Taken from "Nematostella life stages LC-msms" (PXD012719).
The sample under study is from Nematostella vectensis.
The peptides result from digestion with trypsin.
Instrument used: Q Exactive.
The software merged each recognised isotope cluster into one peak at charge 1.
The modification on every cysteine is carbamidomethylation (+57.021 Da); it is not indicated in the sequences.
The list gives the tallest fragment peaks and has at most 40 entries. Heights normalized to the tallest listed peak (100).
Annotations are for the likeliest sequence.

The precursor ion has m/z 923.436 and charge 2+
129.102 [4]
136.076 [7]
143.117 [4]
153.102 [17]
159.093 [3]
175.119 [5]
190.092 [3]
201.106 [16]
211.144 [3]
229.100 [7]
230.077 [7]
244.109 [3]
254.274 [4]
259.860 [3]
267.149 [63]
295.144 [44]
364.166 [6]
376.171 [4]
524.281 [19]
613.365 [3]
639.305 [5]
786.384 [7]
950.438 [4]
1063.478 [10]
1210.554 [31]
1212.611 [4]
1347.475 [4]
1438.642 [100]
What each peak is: 136.08 = Y immonium | 175.12 = y1 | 201.11 = internal PM-CO | 211.14 = internal IP | 229.10 = internal PM | 267.15 = a2 | 295.14 = b2 | 376.17 = internal PMF | 524.28 = y4 | 639.31 = y5 | 786.38 = y6 | 1063.48 = y8 | 1210.55 = y9 | 1438.64 = y11
Candidate: FFIPMFNYFDFTTR 99%
Modifications: none | Elemental formula: C92H120N18O21S | Calculated monoisotopic mass: 1844.8596 Da | Backbone bonds with an ion: 8 of 13 | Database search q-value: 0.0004 | Source protein: Vacuolar protein sorting-associated protein 35 (NEMVEDRAFT_v1g161846, A7RRD4) | Residues: 392-405 | Taxon: Nematostella vectensis | Stretches of unproven order: P4-M5, N7-Y8, F11-T13